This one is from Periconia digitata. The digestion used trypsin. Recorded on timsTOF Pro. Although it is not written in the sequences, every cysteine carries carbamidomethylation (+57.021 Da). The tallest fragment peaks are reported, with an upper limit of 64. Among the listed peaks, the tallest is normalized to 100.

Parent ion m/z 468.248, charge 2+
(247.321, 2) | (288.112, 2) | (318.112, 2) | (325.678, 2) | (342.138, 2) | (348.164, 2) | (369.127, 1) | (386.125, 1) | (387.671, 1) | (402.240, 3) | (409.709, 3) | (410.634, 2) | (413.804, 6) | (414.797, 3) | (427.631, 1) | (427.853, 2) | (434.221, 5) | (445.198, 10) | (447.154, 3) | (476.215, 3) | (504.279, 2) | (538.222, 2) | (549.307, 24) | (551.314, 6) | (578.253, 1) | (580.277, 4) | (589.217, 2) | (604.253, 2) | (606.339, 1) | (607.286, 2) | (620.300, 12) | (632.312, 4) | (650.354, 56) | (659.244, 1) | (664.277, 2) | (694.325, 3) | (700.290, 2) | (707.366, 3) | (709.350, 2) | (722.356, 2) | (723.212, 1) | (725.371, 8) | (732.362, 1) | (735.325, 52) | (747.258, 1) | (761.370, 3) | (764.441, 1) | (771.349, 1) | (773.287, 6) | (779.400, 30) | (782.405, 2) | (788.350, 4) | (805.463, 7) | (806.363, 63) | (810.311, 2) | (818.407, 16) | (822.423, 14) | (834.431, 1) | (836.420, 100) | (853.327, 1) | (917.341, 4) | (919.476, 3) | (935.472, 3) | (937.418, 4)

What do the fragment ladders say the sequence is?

For the precursor at m/z 468.248 in charge state 2+, the neutral mass is 934.481 Da.

For the y series, read from the C-terminus and start from water plus a proton (19.018):
y(n) 402.240: +383.222 = a gap of unknown composition
y(n) 549.307: +147.067 = F
y(n) 650.354: +101.047 = T
y(n) 779.400: +129.046 = E
y(n) 836.420: +57.020 = G
From the end of the y ladder to the whole peptide (MH+): 99.07 = V

What the steps support is VGETF<gap 383.222>; they leave the rest open.

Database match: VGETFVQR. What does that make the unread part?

383.222 Da is VQR, whose residues add up to 383.228.
Calculated mass 934.487 Da; observed 934.481 Da.

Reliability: firm
What each peak is:
m/z 325.678: y5++
m/z 402.240: y3
m/z 409.709: y7-H2O++
m/z 549.307: y4
m/z 650.354: y5
m/z 761.370: b7
m/z 779.400: y6
m/z 818.407: y7-H2O
m/z 836.420: y7